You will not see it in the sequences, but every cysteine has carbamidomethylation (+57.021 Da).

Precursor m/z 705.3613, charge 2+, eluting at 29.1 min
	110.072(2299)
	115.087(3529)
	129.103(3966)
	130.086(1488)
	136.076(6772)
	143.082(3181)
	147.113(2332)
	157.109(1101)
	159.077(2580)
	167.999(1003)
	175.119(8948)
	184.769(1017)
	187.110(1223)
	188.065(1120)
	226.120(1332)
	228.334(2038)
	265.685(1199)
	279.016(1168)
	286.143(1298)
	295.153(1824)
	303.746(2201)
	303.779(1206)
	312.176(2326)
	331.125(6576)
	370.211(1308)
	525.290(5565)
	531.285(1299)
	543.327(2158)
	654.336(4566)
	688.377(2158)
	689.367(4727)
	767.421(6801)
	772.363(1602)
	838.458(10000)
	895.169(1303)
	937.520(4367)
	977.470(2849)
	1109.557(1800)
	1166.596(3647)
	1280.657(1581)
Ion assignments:
- y1, 175.119
- y2, 312.176
- y4, 525.290
- y5, 654.336
- y6, 767.421
- y7, 838.458
- y8, 937.520
- y10, 1109.557
- y11, 1166.596
- b2, 143.082
- y1-H2O, 157.109
- y2-NH3, 295.153
- b3-H2O, 226.120
- a2, 115.087
- internal-TG, 159.077
- internal-TGGD, 331.125
- immonium H, 110.072
Top hit: AATGGDVALENVHR
Posterior probability: 0.99
Modifications: none
Elemental formula: C58H96N20O21
Calculated mass: 1408.7059 Da
Precursor error: +1.5 ppm
Intensity explained: 60%
Protein: Anamorsin homolog (CIAPIN1, Q9V3Y2)
Residues: 29-42
Neutral mass: 1408.708 Da
Order not shown by the fragments: G5-D6, N11-V12

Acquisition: Sample: Drosophila melanogaster. The study asks how Drosophila Neuroligin 2 (DNlg2) controls F-actin assembly at the neuromuscular junction. Mass spectrometry was used to find DNlg2-interacting proteins. One experiment used GFP-Trap pull-down of EGFP-tagged DNlg2 against a GFP-only control. The other used GST pull-downs of the extracellular and intracellular DNlg2 fragments incubated with adult fly head lysate. Digestion of the proteins employed trypsin. Spectra were acquired by HCD fragmentation; the instrument was Q Exactive.